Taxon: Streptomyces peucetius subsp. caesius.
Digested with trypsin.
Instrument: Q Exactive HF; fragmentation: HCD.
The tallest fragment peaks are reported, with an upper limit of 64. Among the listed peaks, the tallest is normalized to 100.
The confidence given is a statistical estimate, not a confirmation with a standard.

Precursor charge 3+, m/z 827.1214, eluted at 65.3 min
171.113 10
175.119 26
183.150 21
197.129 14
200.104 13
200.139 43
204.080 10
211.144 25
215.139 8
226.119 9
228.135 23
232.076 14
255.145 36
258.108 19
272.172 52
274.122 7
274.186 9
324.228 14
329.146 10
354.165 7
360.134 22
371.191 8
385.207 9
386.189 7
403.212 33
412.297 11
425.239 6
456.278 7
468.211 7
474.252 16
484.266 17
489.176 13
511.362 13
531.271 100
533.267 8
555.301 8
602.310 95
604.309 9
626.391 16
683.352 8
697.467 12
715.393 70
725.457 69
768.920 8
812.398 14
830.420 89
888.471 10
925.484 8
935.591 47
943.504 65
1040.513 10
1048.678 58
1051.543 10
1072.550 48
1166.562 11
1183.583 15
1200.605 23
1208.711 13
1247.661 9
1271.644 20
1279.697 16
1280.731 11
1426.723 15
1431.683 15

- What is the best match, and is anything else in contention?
  KLGIVDVPLIC(+57.02)AQELDIAGAMPR
How sure: confident

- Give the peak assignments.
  {"y_5": 531.27, "y_6": 602.31, "y_8": 830.42, "y_7": 715.39, "b_7": 725.46, "y_9": 943.50, "b_10": 1048.68, "y_2": 272.17, "y_10": 1072.55, "b_9": 935.59, "y_2-NH3": 255.15, "y_3": 403.21, "y_1": 175.12, "int. PL": 211.14, "y_11": 1200.61, "int. C(+57.02)AQ": 360.13, "int. PL-CO": 183.15, "y_12": 1271.64, "int. QE": 258.11, "b_6": 626.39, "y_4": 474.25, "y_13": 1431.68, "y_11-NH3": 1183.58, "int. VP": 197.13, "int. C(+57.02)A": 232.08, "int. PLI": 324.23, "b_5": 511.36, "b_11": 1208.71, "int. AQ": 200.10, "int. C(+57.02)AQE": 489.18, "b_4": 412.30, "int. AQE": 329.15, "int. LG": 171.11, "int. C(+57.02)A-CO": 204.08, "int. GIVD": 385.21, "int. QEL": 371.19, "b_14^2": 768.92, "int. PLIC(+57.02)AQ": 683.35, "int. PLIC(+57.02)A": 555.30, "int. IC(+57.02)": 274.12, "y_3-NH3": 386.19, "int. DVPL": 425.24}

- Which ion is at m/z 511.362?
  The ion b_5 accounts for m/z 511.362: the first 5 residues (KLGIV), charge 1+.

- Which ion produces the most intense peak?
  Peak m/z 531.271 -> y_5: the last 5 residues (GAMPR), charge 1+.